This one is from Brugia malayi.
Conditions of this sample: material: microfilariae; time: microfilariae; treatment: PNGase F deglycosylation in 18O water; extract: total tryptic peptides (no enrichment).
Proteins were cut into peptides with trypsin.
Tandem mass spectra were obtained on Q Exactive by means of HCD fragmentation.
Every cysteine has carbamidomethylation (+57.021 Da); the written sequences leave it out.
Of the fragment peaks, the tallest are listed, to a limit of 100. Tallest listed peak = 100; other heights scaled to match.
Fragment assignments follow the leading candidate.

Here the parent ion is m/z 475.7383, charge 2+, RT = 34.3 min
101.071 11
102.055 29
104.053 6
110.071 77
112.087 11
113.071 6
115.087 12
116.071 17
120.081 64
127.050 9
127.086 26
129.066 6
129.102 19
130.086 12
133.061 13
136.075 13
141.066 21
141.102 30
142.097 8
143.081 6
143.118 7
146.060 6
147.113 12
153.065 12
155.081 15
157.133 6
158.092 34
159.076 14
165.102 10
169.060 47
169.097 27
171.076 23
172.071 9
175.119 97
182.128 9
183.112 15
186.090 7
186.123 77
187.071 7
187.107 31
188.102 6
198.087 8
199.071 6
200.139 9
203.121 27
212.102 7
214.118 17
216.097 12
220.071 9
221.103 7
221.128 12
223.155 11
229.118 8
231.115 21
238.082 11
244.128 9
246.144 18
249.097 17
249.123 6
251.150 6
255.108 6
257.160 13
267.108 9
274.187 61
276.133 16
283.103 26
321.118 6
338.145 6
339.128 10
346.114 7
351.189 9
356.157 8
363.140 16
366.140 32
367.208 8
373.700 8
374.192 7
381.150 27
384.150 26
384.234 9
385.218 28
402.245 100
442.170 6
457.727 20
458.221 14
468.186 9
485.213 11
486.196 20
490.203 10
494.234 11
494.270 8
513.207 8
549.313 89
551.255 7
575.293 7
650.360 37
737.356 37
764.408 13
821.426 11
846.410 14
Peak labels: y1 = 175.119; y2 = 274.187; y3 = 402.245; y4 = 549.313; y5 = 650.360; y6 = 764.408; y7 = 821.426; b2 = 187.071; y1-NH3 = 158.092; y2-NH3 = 257.160; y3-H2O = 384.234; y3-NH3 = 385.218; y6-H2O^2 = 373.700; y6-NH3^2 = 374.192; b2-H2O = 169.060; b3-H2O = 283.103; b4-H2O = 384.150; a1 = 102.055; a2 = 159.076; imm. Q = 101.071; imm. R-NH3 = 112.087; imm. F = 120.081
Top candidate: EGNTFQVR [0.99]
Modifications: none | Molecular formula: C40H63N13O14 | Monoisotopic mass: 949.4617 Da | Matched intensity: 40% | Cleavages seen: 7 of 7 | Protein match: BMA-PAT-4 (bma-pat-4, A0A0H5S8R0) | Species: Brugia malayi | Order not fixed by the main ion series: none